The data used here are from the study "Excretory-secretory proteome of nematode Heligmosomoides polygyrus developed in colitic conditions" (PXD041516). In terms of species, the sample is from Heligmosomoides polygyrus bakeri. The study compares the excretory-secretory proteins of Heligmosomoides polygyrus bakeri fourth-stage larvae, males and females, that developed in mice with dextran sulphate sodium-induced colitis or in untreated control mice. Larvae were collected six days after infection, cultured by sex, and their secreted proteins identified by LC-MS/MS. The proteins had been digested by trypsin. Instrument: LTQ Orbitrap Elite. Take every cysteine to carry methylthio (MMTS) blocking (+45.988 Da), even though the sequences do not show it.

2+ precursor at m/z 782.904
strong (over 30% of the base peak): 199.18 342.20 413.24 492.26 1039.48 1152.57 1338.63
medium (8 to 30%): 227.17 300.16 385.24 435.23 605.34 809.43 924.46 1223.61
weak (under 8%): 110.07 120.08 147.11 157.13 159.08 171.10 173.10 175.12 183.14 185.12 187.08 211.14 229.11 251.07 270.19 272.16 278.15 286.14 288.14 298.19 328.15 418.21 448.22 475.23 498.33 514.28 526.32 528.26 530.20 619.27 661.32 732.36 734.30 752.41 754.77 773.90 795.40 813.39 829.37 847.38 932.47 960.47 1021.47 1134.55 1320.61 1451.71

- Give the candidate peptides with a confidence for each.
  LLDAIDDGFIGPYR
P(correct): 99%
Close rivals: nothing close

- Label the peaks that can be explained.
  120.08 = immonium F; 175.12 = y1; 199.18 = a2; 227.17 = b2; 300.16 = internal LDA; 342.20 = b3; 385.24 = a4; 413.24 = b4; 418.21 = y3-NH3; 475.23 = y4-NH3; 492.26 = y4; 498.33 = a5; 526.32 = b5; 605.34 = y5; 752.41 = y6; 773.90 = prec-H2O^2; 809.43 = y7; 813.39 = b8; 924.46 = y8; 932.47 = a9; 960.47 = b9; 1021.47 = y9-H2O; 1039.48 = y9; 1134.55 = y10-H2O; 1152.57 = y10; 1223.61 = y11; 1320.61 = y12-H2O; 1338.63 = y12; 1451.71 = y13

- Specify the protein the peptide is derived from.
  CA domain-containing protein (HPBE_LOCUS15317, A0A183G229), residues 139 to 152.

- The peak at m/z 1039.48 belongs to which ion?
  m/z 1039.48 is labelled y9, which refers to the last 9 residues (DDGFIGPYR), charge 1+.

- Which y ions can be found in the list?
  y1, y4, y5, y6, y7, y8, y9, y10, y11, y12 and y13.